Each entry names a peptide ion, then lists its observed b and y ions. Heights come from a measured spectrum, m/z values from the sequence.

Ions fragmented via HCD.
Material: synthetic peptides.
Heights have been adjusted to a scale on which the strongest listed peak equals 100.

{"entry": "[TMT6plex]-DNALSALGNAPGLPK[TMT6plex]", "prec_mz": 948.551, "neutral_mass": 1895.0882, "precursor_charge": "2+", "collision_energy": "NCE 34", "mz": [473.328,740.487,530.277,643.361,801.430,730.393,914.514,1156.616,1085.579,345.197,459.240,982.588,376.276,811.524,971.536,586.413,925.567,1095.672,1253.741,1423.774,1166.709,1310.690], "intensity": [100,39,18,17,16,14,12,12,11,9,8,7,6,6,6,4,3,3,3,3,2,2], "label": ["y_2","y_5","b_3","b_4","b_6","b_5","b_7","b_10","b_9","b_1","b_2","y_8","y_1","y_6","b_8","y_3","y_7","y_9","y_11","b_13","y_10","b_12"]}

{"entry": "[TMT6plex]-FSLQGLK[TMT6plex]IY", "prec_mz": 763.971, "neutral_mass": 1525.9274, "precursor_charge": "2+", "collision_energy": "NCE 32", "mz": [616.892,673.434,822.529,1150.703,705.413,377.239,950.587,464.271,652.423,875.519,577.355,762.435,1063.671,765.507], "intensity": [100,83,40,37,30,27,25,23,23,23,22,18,15,10], "label": ["b_7++","b_8++","y_5","y_8","b_4","b_1","y_6","b_2","y_3","b_6","b_3","b_5","y_7","y_4"]}

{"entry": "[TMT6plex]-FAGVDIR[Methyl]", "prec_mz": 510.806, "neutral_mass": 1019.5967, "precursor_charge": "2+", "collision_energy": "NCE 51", "mz": [302.219,189.135,505.297,377.239,448.276,719.393,604.366,573.336,644.373], "intensity": [100,91,32,23,15,8,4,1,1], "label": ["y_2","y_1","b_3","b_1","b_2","b_5","b_4","y_5","y_6"]}

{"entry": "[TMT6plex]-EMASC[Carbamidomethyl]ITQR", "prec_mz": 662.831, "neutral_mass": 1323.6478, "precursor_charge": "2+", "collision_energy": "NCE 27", "mz": [175.119,359.213,966.450,921.437,808.353,1150.543,835.409,1022.485,490.253,561.290,764.372,648.322,303.178,517.309,677.340,404.225], "intensity": [100,93,77,76,68,54,42,41,35,33,33,26,25,13,13,10], "label": ["y_1","b_1","y_8","b_6","b_5","b_8","y_7","b_7","b_2","b_3","y_6","b_4","y_2","y_4","y_5","y_3"]}

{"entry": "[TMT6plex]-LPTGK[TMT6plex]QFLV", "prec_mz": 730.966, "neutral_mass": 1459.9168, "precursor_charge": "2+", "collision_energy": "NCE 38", "mz": [343.254,1118.677,615.884,542.350,672.426,559.842,920.577,478.321,231.170,1021.624,863.555,440.307,541.355,598.376], "intensity": [100,72,31,22,21,12,8,7,6,5,4,3,3,2], "label": ["b_1","y_8","b_7++","b_6++","b_8++","y_8++","y_6","b_5++","y_2","y_7","y_5","b_2","b_3","b_4"]}

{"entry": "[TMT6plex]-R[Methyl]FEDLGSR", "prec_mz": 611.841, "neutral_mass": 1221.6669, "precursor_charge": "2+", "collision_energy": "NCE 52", "mz": [175.119,319.172,432.257,396.216,400.287,791.425,676.398,262.151,547.283,676.326,823.394,547.355], "intensity": [100,100,85,31,19,15,12,8,6,4,4,3], "label": ["y_1","y_3","y_4","b_4++","b_1","b_4","b_3","y_2","y_5","y_6","y_7","b_2"]}

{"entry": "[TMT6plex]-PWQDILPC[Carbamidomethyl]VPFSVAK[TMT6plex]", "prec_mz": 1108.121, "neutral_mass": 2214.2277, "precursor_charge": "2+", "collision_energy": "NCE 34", "mz": [982.556,756.388,877.534,1233.686,869.472,447.313,376.276,641.361,513.302,633.413,1338.708,1346.770,546.381,1239.639,1459.854,976.603,1079.609,1136.634,1574.881,780.482], "intensity": [100,82,67,67,58,38,37,17,15,15,14,12,11,7,7,6,3,3,3,2], "label": ["b_6","b_4","y_6","y_9","b_5","y_2","y_1","b_3","b_2","y_4","b_9","y_10","y_3","b_8","y_11","y_7","b_7","y_8","y_12","y_5"]}

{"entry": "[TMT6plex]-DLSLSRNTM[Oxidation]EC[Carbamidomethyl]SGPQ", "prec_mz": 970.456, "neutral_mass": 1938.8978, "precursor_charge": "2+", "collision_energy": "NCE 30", "mz": [244.129,345.197,301.151,848.895,458.281,545.313,820.385,388.183,548.213,696.853,658.397,897.422,147.076,776.868,901.530,1595.715,508.290,558.814,632.332,1482.631,1696.783,677.256,1015.573,1116.621,1282.515,1263.656,1395.599,1639.762], "intensity": [100,55,33,26,18,16,16,15,11,11,10,10,9,9,4,4,3,3,3,3,3,2,2,2,2,1,1,1], "label": ["y_2","b_1","y_3","b_13++","b_2","b_3","b_12++","y_4","y_5","b_10++","b_4","b_14++","y_1","b_11++","b_6","y_14","b_7++","b_8++","b_9++","y_13","b_13","y_6","b_7","b_8","y_11","b_9","y_12","b_12"]}

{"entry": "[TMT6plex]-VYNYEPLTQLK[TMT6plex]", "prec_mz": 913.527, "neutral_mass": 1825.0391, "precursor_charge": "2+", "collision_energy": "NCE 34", "mz": [928.603,376.276,898.451,329.239,606.345,489.360,492.302,1057.646,769.408,1497.815,718.466,1334.752,617.418,1220.709,1108.588,1337.694], "intensity": [100,78,72,59,32,30,27,24,23,21,20,15,14,13,10,9], "label": ["y_6","y_1","b_5","b_1","b_3","y_2","b_2","y_7","b_4","y_10","y_4","y_9","y_3","y_8","b_7","b_9"]}

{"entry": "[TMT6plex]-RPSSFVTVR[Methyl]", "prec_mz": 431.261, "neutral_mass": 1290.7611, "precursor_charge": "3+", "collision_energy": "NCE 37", "mz": [189.135,389.251,488.319,502.790,402.732,452.266,635.388,193.639,288.203,906.504,722.420,809.452,329.198,804.457,552.324,386.271,453.756,1004.573,903.525,285.682,244.663], "intensity": [100,89,64,39,35,34,25,16,16,16,14,9,7,7,6,5,5,5,4,3,2], "label": ["y_1","y_3","y_4","b_7++","b_5++","b_6++","y_5","b_1++","y_2","y_8","y_6","y_7","b_4++","b_5","b_8++","b_1","y_8++","b_7","b_6","b_3++","y_4++"]}

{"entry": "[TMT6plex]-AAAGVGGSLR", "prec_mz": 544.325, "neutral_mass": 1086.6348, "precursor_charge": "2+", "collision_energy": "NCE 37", "mz": [175.119,800.446,787.442,500.303,599.371,713.414,301.207,716.405,913.530,645.368,372.244,288.203,443.282,656.393,489.278,588.346,432.257], "intensity": [100,76,63,55,48,44,40,32,31,29,26,25,24,23,13,6,5], "label": ["y_1","b_8","y_9","b_4","b_5","b_7","b_1","y_8","b_9","y_7","b_2","y_2","b_3","b_6","y_5","y_6","y_4"]}

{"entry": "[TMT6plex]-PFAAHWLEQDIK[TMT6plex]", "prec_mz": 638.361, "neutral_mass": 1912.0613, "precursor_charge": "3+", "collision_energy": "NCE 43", "mz": [616.366,545.328,376.276,489.360,377.216,753.424,474.291,604.387,470.256,861.488,732.445,974.572,526.798,591.319], "intensity": [100,49,41,37,34,23,14,14,9,9,8,5,4,2], "label": ["b_4","b_3","y_1","y_2","b_5++","b_5","b_2","y_3","b_6++","y_5","y_4","y_6","b_7++","b_8++"]}